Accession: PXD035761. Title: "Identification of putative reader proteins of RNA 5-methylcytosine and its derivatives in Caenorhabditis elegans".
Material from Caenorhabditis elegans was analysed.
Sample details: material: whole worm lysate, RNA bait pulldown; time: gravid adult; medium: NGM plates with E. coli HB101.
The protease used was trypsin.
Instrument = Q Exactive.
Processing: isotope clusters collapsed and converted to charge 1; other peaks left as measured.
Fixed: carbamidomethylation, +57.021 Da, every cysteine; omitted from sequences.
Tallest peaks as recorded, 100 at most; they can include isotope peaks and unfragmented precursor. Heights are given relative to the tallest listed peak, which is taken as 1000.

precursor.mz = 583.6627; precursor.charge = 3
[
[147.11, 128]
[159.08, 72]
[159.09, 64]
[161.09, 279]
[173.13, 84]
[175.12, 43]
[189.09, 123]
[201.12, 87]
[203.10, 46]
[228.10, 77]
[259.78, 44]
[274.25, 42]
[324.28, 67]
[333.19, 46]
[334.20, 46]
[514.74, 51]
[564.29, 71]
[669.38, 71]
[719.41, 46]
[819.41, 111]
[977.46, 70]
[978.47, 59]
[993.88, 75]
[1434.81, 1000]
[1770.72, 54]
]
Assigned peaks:
* 147.11 = y1+ +K
* 719.41 = y7+
* 669.38 = y13++
* 1434.81 = y14+ +P
* 201.12 = b2+ +IS
* 173.13 = a2+
Sequences that fit:
#1 ISNPPIHTVAAMLGSLK | good
Monoisotopic mass: 1747.9655 Da
Mass error: +0.5 ppm
Matched intensity: 50%
Bond coverage: 5 of 16
Precursor neutral mass: 1747.966 Da